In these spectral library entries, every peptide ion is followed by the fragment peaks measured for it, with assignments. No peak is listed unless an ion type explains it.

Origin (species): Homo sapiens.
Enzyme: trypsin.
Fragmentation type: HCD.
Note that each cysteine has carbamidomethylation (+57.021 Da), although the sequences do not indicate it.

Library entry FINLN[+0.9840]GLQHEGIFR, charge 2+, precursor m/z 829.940
101.0712 : 119 "imm(Q)" / 102.0550 : 96 "imm(E)" / 110.0715 : 373 "imm(H)" / 120.0809 : 999 "imm(F)" / 143.1183 : 110 "internal GL-28" / 171.1129 : 89 "internal GL" / 175.1192 : 282 "y1" / 200.1397 : 125 "internal IN-28" / 228.1350 : 224 "internal IN" / 233.1647 : 793 "a2" /
261.1589 : 466 "b2" / 322.1871 : 104 "y2" / 341.2191 : 103 "internal INL" / 375.2034 : 801 "b3" / 492.2905 : 302 "y4" / 586.2938 : 102 "y10(2+)" / 621.3316 : 227 "y5" / 691.3418 : 81 "y12-17(2+)" / 691.8455 : 84 "y12-17(2+) iso1" / 699.8586 : 367 "y12(2+)" /
758.3940 : 131 "y6" / 821.4221 : 97 "parent-17(2+)" / 886.4481 : 119 "y7" / 999.5187 : 93 "y8" / 1171.5817 : 764 "y10" / 1398.7025 : 138 "y12"
Reliability: 0.99

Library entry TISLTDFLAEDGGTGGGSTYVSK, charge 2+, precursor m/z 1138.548
173.1288 : 84 "internal IS-28" / 187.1440 : 340 "a2" / 201.1232 : 134 "internal IS" / 215.1386 : 280 "b2" / 234.1444 : 335 "y2" / 284.1606 : 290 "b3-18" / 302.1721 : 238 "b3" / 333.2133 : 165 "y3" / 364.1496 : 87 "internal TDF" / 397.2460 : 102 "b4-18" /
417.1955 : 151 "internal SLTD" / 496.2772 : 168 "y4" / 597.3248 : 108 "y5" / 613.3249 : 108 "b6-18" / 631.3389 : 95 "b6" / 741.3785 : 123 "y7" / 760.3887 : 231 "b7-18" / 778.4014 : 109 "b7" / 798.3947 : 141 "y8" / 855.4246 : 305 "y9" /
873.4775 : 115 "b8-18" / 956.4657 : 158 "y10" / 1013.4932 : 148 "y11" / 1070.5098 : 578 "y12" / 1185.5374 : 538 "y13" / 1296.5723 : 142 "y14-18" / 1297.5562 : 78 "y14-17" / 1314.5811 : 511 "y14" / 1367.5884 : 111 "y15-18" / 1385.6178 : 999 "y15" /
1498.7079 : 455 "y16" / 1645.7748 : 209 "y17" / 1760.7950 : 199 "y18" / 1861.8621 : 155 "y19"
Reliability: 0.99